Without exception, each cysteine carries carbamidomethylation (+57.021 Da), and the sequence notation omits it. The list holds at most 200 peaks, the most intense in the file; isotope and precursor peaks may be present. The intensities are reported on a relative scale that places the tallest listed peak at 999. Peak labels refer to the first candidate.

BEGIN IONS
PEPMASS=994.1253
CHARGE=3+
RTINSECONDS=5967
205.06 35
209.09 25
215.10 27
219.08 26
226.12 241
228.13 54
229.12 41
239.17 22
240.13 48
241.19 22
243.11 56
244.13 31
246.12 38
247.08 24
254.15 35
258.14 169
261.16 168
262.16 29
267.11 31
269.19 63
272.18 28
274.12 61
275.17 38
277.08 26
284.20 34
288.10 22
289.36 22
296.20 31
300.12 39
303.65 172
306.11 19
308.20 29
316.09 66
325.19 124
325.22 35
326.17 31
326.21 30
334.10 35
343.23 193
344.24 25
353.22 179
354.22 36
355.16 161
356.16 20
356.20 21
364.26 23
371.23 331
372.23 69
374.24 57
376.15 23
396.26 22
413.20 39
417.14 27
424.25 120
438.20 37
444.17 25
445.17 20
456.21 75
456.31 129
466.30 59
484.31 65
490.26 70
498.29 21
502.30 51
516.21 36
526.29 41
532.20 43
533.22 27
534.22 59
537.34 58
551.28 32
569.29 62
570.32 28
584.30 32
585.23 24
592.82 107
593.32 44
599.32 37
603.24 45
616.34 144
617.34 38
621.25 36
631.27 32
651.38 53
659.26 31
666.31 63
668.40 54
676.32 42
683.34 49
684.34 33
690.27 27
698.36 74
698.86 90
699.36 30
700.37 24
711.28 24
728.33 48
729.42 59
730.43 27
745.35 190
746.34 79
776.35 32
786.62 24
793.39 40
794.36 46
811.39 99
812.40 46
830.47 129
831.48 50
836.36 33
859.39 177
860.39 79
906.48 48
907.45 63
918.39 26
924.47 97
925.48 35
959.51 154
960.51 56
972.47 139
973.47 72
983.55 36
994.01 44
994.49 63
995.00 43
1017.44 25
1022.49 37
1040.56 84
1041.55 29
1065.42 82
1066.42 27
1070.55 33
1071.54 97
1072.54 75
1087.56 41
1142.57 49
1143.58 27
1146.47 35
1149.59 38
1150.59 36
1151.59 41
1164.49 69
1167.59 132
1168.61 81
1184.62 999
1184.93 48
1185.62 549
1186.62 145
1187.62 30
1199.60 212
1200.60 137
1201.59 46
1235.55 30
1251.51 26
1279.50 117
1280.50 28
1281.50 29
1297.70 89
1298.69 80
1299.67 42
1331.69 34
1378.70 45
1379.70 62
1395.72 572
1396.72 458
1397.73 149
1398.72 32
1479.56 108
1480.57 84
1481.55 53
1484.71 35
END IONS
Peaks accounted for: 261.16 (y2 +NK), 374.24 (y3 +I), 502.30 (y4 +Q), 616.34 (y5 +N), 729.42 (y6 +L), 830.47 (y7 +T), 959.51 (y8 +E), 1087.56 (y9 +Q), 1184.62 (y10 +P), 592.82 (y10^2), 1297.70 (y11 +I), 229.12 (b2 +VE), 376.15 (b3 +M[+15.9949]), 534.22 (b5 +GT), 621.25 (b6 +S), 836.36 (b8 +SQ), 1065.42 (b10 +ND), 1164.49 (b11 +V), 1279.50 (b12 +D), 244.13 (y2-NH3), 599.32 (y5-NH3), 1070.55 (y9-NH3), 1167.59 (y10-NH3), 584.30 (y10-NH3^2), 516.21 (b5-H2O), 603.24 (b6-H2O), 690.27 (b7-H2O), 1146.47 (b11-H2O), 1479.56 (b14-H2O), 1251.51 (a12), 288.10 (internal-M[+15.9949]GT-H2O), 306.11 (internal-M[+15.9949]GT), 316.09 (internal-EM[+15.9949]G-H2O), 334.10 (internal-EM[+15.9949]G), 355.16 (internal-PQE), 444.17 (internal-NDVD), 456.21 (internal-PQET), 569.29 (internal-PQETL), 683.34 (internal-PQETLN), 262.16 (y2 13C), 593.32 (y10^2 13C), 617.34 (y5 13C), 684.34 (internal-PQETLN 13C), 730.43 (y6 13C), 831.48 (y7 13C), 960.51 (y8 13C), 1066.42 (b10 13C), 1185.62 (y10 13C), 1186.62 (y10 13C2), 1187.62 (y10 13C3), 1280.50 (b12 13C), 1281.50 (b12 13C2), 1298.69 (y11 13C), 1480.57 (b14-H2O 13C)
Candidates, best first: {"VEM[+15.9949]GTSSQNDVDMSWIPQETLNQINK": 0.99}
PTMs: oxidation on M3
Theoretical neutral mass: 2979.3590 Da
Precursor mass error: -1.7 ppm
Matched intensity: 37%
Protein: Translocon-associated protein subunit alpha (SSR1, P43307)
Residues: 241-266
Species: Homo sapiens
Order not fixed by the main ion series: V1-E2, G4-T5, S7-Q8, N9-D10, M13-W15, N25-K26

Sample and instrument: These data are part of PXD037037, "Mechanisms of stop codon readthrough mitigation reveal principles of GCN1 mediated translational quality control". Organisms in this study: Caenorhabditis elegans and Homo sapiens. Proteins were digested with trypsin. The fragmentation method was HCD, and the measurements were made on Q Exactive HF.